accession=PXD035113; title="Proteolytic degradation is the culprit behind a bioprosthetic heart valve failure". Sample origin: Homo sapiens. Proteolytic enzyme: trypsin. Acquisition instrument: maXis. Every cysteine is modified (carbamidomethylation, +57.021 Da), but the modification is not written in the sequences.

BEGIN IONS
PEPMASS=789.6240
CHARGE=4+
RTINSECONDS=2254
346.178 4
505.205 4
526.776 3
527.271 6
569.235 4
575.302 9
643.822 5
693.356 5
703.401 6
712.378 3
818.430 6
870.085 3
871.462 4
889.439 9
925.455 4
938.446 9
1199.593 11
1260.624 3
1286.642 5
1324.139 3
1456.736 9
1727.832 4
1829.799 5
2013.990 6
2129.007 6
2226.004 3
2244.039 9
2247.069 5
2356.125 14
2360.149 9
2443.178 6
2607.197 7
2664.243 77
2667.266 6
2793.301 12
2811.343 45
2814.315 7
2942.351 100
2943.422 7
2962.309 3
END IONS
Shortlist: unassigned
Measured neutral mass: 3154.467 Da